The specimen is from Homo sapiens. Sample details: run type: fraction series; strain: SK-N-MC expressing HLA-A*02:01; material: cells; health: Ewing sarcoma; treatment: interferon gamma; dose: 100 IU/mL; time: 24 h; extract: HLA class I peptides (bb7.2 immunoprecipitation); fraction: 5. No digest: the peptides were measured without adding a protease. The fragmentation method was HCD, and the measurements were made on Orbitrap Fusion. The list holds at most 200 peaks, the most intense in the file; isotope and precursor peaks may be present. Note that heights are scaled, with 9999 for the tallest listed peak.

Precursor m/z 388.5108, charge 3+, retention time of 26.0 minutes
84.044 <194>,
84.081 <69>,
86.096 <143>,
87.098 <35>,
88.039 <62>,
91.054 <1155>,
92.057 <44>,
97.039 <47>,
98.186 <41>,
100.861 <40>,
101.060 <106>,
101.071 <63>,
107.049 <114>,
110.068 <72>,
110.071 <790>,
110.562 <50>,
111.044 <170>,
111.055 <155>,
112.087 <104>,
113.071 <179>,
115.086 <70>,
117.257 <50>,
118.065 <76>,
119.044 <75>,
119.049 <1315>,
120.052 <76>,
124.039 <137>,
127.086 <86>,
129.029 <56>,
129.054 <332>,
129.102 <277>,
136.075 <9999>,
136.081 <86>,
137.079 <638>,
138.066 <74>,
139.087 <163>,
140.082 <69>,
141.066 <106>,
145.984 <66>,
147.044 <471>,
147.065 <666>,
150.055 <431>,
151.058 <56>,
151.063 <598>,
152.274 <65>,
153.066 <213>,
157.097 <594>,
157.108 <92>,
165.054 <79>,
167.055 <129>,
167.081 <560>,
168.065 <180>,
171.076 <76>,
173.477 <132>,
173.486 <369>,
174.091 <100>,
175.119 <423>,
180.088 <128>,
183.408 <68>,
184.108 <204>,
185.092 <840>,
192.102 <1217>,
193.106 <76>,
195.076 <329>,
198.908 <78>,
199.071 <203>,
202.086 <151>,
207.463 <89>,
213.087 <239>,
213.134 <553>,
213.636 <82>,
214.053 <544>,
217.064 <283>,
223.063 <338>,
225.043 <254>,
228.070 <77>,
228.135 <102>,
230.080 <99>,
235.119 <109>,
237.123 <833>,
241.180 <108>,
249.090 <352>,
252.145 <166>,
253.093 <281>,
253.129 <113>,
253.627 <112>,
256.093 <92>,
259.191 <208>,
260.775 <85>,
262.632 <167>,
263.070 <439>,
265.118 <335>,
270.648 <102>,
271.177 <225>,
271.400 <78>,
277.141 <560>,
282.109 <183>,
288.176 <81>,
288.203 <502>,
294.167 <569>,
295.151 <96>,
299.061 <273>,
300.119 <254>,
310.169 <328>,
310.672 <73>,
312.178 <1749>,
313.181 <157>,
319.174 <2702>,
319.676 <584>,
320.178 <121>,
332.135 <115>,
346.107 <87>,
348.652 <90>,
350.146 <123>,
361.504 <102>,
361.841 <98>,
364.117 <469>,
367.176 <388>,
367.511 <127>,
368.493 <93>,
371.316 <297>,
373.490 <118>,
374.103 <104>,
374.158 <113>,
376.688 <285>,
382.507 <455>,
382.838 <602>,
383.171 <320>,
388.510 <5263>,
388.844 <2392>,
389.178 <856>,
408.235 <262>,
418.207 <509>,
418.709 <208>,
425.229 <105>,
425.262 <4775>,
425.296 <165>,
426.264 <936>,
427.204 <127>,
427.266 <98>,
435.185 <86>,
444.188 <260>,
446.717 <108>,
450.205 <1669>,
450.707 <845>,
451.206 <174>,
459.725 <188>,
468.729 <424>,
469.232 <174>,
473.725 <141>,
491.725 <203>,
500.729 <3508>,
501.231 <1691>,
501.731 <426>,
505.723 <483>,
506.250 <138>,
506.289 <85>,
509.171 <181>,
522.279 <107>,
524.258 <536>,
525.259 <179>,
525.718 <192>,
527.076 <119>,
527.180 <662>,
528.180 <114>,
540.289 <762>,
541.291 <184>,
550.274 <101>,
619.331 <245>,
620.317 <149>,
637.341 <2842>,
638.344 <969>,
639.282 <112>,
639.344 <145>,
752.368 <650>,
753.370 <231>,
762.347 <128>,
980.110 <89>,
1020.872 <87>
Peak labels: 288.20 is y2 +RL | 425.26 is y3 +H | 213.13 is y3^2 | 540.29 is y4 +D | 270.65 is y4^2 | 637.34 is y5 +P | 319.17 is y5^2 | 752.37 is y6 +D | 376.69 is y6^2 | 450.21 is y7^2 +M(+15.99) | 500.73 is y8^2 +T | 265.12 is b2 +YT | 527.18 is b4 +M(+15.99)D | 271.18 is y2-NH3 | 408.24 is y3-NH3 | 522.28 is y4-H2O | 619.33 is y5-H2O | 620.32 is y5-NH3 | 310.17 is y5-H2O^2 | 418.21 is y7-CH4SO^2 | 468.73 is y8-CH4SO^2 | 491.73 is y8-H2O^2 | 509.17 is b4-H2O | 237.12 is a2 | 367.18 is parent-CH4SO^3 | 382.51 is parent-H2O^3 | 382.84 is parent-NH3^3 | 388.51 is parent^3 | 185.09 is int DP-CO | 213.09 is int DP | 249.09 is int TM(+15.99) | 253.09 is int DH | 263.07 is int M(+15.99)D | 294.17 is int HR | 346.11 is int TM(+15.99)D-H2O | 350.15 is int PDH | 364.12 is int TM(+15.99)D | 506.25 is int PDHR | 86.10 is L/I immonium | 88.04 is D immonium | 110.07 is H immonium | 112.09 is R-NH3 immonium | 136.08 is Y immonium | 87.10 is L/I immonium M+1 | 137.08 is Y immonium M+1 | 213.64 is y3^2 M+1 | 310.67 is y5-H2O^2 M+1 | 319.68 is y5^2 M+1 | 320.18 is y5^2 M+2 | 367.51 is parent-CH4SO^3 M+1 | 383.17 is parent-NH3^3 M+1 | 388.84 is parent^3 M+1 | 389.18 is parent^3 M+2 | 418.71 is y7-CH4SO^2 M+1 | 426.26 is y3 M+1 | 427.27 is y3 M+2 | 450.71 is y7^2 M+1 | 451.21 is y7^2 M+2 | 469.23 is y8-CH4SO^2 M+1 | 501.23 is y8^2 M+1 | 501.73 is y8^2 M+2 | 528.18 is b4 M+1 | 541.29 is y4 M+1 | 638.34 is y5 M+1 | 639.34 is y5 M+2 | 753.37 is y6 M+1
Peptide matches:
1. YTM(+15.99)DPDHRL: high
Theoretical neutral mass: 1162.5077 Da
Error: +2.5 ppm
Intensity explained: 70%
Cleavages seen: 7 of 8
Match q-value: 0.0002
Protein match: AP-3 complex subunit beta-1 (AP3B1, O00203)
Species: Homo sapiens
Observed mass: 1162.511 Da
Residues the ladder does not order: R8-L9